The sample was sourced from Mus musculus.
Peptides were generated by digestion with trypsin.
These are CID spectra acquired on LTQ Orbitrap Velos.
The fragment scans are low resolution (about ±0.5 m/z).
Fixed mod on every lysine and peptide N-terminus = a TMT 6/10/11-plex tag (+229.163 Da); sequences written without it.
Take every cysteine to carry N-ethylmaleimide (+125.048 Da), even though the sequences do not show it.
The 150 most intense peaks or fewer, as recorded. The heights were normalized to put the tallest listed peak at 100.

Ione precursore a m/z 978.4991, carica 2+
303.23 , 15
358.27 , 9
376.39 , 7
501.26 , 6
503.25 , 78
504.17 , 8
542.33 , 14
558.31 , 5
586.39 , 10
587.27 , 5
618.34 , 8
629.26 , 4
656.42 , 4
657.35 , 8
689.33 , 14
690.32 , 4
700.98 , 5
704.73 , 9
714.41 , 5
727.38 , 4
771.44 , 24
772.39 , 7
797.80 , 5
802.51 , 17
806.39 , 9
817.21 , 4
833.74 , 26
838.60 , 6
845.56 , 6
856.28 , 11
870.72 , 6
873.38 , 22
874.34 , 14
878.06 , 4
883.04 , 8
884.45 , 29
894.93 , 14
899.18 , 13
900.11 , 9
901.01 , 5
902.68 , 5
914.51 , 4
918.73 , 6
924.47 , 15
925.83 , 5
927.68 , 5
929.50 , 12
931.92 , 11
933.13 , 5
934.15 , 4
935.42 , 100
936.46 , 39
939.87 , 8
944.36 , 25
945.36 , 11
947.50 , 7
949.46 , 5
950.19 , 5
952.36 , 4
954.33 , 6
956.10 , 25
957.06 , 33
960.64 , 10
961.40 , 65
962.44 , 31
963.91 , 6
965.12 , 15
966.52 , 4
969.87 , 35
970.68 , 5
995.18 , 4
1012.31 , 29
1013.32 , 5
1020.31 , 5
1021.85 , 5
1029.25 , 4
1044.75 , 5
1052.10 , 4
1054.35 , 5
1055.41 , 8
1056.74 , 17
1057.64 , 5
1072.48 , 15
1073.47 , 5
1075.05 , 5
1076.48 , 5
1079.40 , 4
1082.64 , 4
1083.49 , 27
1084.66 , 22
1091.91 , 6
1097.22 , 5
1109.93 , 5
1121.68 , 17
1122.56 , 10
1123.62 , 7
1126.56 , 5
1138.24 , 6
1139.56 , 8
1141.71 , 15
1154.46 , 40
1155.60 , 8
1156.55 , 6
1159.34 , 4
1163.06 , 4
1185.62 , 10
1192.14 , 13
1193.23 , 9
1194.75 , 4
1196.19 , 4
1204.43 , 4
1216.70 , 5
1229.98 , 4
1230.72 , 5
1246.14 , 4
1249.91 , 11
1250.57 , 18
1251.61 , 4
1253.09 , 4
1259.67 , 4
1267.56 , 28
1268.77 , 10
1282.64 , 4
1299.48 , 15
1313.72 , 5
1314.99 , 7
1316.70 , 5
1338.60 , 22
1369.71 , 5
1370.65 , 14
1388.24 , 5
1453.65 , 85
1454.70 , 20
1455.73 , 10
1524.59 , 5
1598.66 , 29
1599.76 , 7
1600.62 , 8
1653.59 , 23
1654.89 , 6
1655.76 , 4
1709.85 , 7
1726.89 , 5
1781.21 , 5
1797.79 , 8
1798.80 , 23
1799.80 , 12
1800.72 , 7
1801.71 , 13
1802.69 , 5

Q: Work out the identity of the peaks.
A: 1453.65 is b11, 503.25 is y4, 1154.46 is b8, 969.87 is precursor-18^2, 884.45 is b5, 1012.31 is b6, 1598.66 is y14, 1267.56 is b9, 1083.49 is b7, 944.36 is y9, 1653.59 is b13, 1084.66 is b7 iso1, 873.38 is y8, 1338.60 is b10, 1454.70 is b11 iso1, 1250.57 is b9-17, 1072.48 is y10, 1299.48 is y12, 303.23 is y2, 874.34 is y8 iso1, 689.33 is y6, 1370.65 is y13, 856.28 is y8-17 or a5, 945.36 is y9 iso1, 1185.62 is y11, 358.27 is b1, 504.17 is y4 iso1, 1155.60 is b8 iso1, 657.35 is b3, 1599.76 is y14 iso1, 1524.59 is b12, 1073.47 is y10 iso1, 1013.32 is b6 iso1, 1054.35 is y10-18, 1282.64 is y12-17, 1251.61 is b9-17 iso1, 690.32 is y6 iso1, 629.26 is a3

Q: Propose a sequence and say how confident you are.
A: QCANLQAAIADAEQR
Est. probability: 99%
Other possibilities: n/a

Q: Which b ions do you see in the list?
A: b1, b3, b5, b6, b7, b8, b9, b10, b11, b12 and b13.

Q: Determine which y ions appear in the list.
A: y2, y4, y6, y8, y9, y10, y11, y12, y13 and y14.

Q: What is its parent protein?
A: Keratin, type II cytoskeletal 6A (Krt6a, P50446), residues 390 to 404 (not unique: other genes encoding it, 4).

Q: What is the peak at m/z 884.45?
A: The ion b5 accounts for m/z 884.45: the first 5 residues (QCANL), charge 1+.